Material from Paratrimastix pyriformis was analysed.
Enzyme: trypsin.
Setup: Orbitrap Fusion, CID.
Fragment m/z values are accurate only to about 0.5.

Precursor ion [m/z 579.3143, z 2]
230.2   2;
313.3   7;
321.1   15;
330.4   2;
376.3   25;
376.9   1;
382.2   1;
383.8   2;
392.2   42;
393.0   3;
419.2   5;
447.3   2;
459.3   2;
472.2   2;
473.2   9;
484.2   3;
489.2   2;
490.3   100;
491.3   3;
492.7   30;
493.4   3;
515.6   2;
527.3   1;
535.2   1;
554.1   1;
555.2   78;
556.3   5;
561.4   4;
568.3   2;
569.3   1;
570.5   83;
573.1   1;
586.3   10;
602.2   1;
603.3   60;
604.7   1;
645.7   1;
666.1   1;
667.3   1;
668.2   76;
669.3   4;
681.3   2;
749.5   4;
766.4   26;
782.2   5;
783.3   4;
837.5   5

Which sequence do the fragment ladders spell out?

At charge 2+, a precursor m/z of 579.3143 gives a neutral mass of 1156.614 Da.

With water plus a proton (19.018) as the starting point, the y ladder from the C-terminus reads:
y1 376.3: +357.3 = K(+229.16)
y2 490.3: +114.0 = N
y3 603.3: +113.0 = L/I
y4 766.4: +163.1 = Y
y5 837.5: +71.1 = A
From: last y ion; to: whole peptide (MH+); difference: 320.1 = maybe C(+57.02) + C(+57.02)

Take a proton (1.007) as the start and read the b series from the N-terminus:
b2 321.1: +320.1 = maybe C(+57.02) + C(+57.02)
b3 392.2: +71.1 = A
b4 555.2: +163.0 = Y
b5 668.2: +113.0 = L/I
b6 782.2: +114.0 = N
Last b ion to MH+ minus water: 357.4 = K(+229.16)

From these steps alone: [gap 320.1]AYLNK[TMT6plex]. Read L as L or I.

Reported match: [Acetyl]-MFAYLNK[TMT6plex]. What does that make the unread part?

320.1 Da is [Acetyl]-MF, whose residues add up to 320.119.
Peptide mass: 1156.615 Da (calculated).

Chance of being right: 99%
Assigned peaks:
321.1 → b(2)
376.3 → y(1)
383.8 → y(4)++
392.2 → b(3)
393.0 → b(3) 13C
419.2 → y(5)++
472.2 → y(2)-H2O
473.2 → y(2)-NH3
490.3 → y(2)
491.3 → y(2) 13C
492.7 → y(6)++
555.2 → b(4)
556.3 → b(4) 13C
570.5 → precursor-H2O++
586.3 → y(3)-NH3
603.3 → y(3)
668.2 → b(5)
669.3 → b(5) 13C
749.5 → y(4)-NH3
766.4 → y(4)
782.2 → b(6)
837.5 → y(5)